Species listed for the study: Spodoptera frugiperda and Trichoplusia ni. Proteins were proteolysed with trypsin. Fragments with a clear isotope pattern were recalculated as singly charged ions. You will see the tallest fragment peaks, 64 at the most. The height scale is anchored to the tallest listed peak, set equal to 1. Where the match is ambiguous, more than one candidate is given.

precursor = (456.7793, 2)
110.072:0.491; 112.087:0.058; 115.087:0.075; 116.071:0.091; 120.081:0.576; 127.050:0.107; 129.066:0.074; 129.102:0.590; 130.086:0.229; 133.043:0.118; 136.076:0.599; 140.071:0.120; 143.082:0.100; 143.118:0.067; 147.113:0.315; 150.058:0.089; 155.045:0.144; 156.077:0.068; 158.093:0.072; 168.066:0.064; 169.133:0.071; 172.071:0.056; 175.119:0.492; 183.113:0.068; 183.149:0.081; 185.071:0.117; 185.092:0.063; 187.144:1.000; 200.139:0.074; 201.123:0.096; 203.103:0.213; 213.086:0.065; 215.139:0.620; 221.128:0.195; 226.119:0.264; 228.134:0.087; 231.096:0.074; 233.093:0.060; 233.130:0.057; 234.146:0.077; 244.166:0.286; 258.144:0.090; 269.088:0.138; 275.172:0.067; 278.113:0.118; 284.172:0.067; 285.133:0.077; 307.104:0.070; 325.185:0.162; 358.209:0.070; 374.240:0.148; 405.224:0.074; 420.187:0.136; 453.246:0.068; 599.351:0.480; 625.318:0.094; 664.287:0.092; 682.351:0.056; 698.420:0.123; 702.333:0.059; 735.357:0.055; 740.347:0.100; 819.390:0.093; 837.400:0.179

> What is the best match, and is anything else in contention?
TLVPQVQK (prob. 98%)

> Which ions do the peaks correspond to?
187.144 (a2) | 215.139 (b2) | 129.102 (y1-H2O) | 599.351 (y5) | 147.113 (y1) | 130.086 (y1-NH3) | 325.185 (int VPQ) | 374.240 (y3) | 698.420 (y6) | 258.144 (y2-NH3) | 453.246 (int PQVQ) | 275.172 (y2)

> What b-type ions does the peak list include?
b2.

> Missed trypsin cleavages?
Missed cleavages: none.

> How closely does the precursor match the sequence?
Calc. m/z 456.7793, error 0.0 ppm.

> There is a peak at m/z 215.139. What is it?
The peak at m/z 215.139 belongs to b2, i.e. the first 2 residues (TL), charge 1+.